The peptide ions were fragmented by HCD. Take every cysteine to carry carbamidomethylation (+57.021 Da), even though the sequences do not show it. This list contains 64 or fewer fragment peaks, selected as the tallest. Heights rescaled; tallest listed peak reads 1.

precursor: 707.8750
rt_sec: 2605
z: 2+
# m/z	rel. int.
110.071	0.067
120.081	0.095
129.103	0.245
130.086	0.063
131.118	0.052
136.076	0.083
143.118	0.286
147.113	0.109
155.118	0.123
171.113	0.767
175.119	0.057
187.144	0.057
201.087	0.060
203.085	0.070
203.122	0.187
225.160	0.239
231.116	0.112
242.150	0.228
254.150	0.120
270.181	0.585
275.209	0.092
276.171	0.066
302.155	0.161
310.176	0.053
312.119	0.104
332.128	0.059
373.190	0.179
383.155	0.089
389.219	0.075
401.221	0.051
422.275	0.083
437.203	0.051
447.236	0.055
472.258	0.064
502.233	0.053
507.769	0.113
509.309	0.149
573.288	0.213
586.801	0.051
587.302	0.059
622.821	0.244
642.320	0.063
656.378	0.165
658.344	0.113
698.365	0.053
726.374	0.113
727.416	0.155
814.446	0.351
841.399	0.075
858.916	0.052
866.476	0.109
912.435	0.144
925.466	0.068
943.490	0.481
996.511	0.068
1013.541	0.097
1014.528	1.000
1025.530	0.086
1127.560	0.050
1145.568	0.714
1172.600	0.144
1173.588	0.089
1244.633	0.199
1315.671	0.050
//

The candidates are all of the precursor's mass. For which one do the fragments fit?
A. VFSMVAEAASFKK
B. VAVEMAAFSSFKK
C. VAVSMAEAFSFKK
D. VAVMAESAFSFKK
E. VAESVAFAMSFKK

Option D. b and y ions that find a matching peak: 6 for A, 13 for B, 14 for C, 20 for D and 9 for E.

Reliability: 99%
Ions assigned: 120.081 immonium F; 129.103 y1-H2O; 130.086 y1-NH3; 143.118 a2; 147.113 y1; 171.113 b2; 201.087 internal AE; 203.085 internal MA; 203.122 internal VM-CO; 231.116 internal VM; 270.181 b3; 275.209 y2; 276.171 internal FK; 302.155 internal AVM; 332.128 internal MAE; 373.190 internal AVMA; 401.221 b4; 422.275 y3; 472.258 b5; 507.769 y9 2+; 509.309 y4; 573.288 y10 2+; 622.821 y11 2+; 656.378 y5; 658.344 y12 2+; 727.416 y6; 814.446 y7; 943.490 y8; 996.511 y9-H2O; 1014.528 y9; 1127.560 y10-H2O; 1145.568 y10; 1244.633 y11; 1315.671 y12